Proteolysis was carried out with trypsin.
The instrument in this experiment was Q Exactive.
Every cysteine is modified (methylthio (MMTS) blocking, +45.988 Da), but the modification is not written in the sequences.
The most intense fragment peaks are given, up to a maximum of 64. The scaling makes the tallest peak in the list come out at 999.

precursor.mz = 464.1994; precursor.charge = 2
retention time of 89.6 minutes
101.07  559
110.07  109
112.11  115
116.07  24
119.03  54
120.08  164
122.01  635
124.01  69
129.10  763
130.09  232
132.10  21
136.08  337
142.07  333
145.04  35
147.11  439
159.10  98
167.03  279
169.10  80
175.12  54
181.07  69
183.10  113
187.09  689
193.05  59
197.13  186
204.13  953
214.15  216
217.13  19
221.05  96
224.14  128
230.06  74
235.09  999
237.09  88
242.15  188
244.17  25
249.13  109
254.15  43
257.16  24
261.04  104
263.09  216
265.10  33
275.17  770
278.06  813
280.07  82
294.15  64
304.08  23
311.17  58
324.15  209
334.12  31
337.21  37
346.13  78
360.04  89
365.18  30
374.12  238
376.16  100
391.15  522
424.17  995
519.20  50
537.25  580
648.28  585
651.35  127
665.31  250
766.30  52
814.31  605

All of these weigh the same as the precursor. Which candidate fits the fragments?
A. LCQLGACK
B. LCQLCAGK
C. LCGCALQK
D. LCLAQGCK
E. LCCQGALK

Best fit: B

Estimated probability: 0.99
Marked peaks:
- 130.09: y1-NH3
- 147.11: y1
- 204.13: y2
- 214.15: QL-CO internal
- 235.09: a2
- 242.15: QL internal
- 257.16: y3-H2O
- 263.09: b2
- 275.17: y3
- 278.06: CQ internal
- 334.12: LCA internal
- 374.12: b3-NH3
- 391.15: b3
- 424.17: y4
- 537.25: y5
- 648.28: y6-NH3
- 665.31: y6
- 814.31: y7